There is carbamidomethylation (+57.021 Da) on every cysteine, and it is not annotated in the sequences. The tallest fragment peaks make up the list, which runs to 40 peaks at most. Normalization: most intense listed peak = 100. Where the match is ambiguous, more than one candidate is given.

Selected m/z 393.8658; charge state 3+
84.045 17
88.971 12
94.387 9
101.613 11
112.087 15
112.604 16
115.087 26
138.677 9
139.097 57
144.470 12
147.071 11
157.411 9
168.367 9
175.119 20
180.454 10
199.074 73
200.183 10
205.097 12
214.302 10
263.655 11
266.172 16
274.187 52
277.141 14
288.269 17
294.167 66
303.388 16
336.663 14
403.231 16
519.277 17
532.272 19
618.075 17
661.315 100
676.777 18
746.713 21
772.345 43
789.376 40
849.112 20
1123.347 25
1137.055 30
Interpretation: RHPQEEEVR - 0.99
Calculated monoisotopic mass: 1178.5792 Da; Cleavages seen: 7 of 8; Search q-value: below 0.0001; Protein: Spectrin beta chain (A0A3Q0KNV9); Species: Schistosoma mansoni; Order not fixed by the main ion series: R1-H2
What each peak is: 84.05 [Imm-E-H2O] | 112.09 [Imm-R-NH3] | 175.12 [y1] | 266.17 [a2] | 274.19 [y2] | 277.14 [b2-NH3] | 294.17 [b2] | 403.23 [y3] | 519.28 [b4] | 532.27 [y4] | 661.32 [y5] | 772.35 [y6-NH3] | 789.38 [y6]

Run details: Organism of origin: Schistosoma mansoni. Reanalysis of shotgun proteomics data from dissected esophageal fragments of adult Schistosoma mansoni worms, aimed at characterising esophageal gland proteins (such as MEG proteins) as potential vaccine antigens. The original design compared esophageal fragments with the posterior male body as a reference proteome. Protein digestion was performed with trypsin. Spectra from Q Exactive HF.